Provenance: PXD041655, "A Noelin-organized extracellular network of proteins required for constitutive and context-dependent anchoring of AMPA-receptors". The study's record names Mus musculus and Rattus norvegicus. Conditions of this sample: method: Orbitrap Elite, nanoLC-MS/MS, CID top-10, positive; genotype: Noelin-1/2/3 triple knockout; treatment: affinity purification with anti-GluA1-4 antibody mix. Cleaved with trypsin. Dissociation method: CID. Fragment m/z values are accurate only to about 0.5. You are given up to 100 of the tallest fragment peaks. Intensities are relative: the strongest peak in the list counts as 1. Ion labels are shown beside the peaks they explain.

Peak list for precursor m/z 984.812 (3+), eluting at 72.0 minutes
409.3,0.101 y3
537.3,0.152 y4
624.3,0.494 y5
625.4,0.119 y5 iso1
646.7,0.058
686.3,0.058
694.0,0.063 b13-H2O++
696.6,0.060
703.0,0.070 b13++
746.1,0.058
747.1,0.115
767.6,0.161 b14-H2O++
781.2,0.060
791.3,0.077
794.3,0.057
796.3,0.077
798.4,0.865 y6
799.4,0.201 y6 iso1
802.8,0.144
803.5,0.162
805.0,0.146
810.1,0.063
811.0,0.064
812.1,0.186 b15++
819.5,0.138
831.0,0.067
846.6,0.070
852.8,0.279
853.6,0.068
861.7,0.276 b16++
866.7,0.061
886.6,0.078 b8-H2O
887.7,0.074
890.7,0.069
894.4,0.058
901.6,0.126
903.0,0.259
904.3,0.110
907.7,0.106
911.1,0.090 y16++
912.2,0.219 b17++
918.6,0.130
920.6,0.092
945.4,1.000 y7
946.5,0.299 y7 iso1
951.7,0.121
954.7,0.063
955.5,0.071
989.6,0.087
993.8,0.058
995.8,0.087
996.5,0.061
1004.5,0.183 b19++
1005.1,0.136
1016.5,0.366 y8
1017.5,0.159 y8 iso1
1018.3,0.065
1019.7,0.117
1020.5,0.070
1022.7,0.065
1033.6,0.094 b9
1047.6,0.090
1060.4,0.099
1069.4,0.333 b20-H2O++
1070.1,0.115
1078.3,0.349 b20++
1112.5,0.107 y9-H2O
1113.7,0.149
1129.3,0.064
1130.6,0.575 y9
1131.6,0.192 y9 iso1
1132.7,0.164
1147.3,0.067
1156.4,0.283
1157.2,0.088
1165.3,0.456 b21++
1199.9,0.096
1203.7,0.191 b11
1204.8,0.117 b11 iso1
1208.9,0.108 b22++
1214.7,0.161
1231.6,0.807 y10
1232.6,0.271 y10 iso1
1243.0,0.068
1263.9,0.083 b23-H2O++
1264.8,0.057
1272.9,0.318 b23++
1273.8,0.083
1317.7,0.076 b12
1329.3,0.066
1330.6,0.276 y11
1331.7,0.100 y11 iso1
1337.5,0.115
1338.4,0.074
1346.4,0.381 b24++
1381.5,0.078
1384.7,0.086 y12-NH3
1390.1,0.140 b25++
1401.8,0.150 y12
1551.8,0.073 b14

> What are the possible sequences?
1) LTPHIDNLEVANSFAVTNAFC[+71.0371]SQFSR (90%)

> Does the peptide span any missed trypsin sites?
No, none.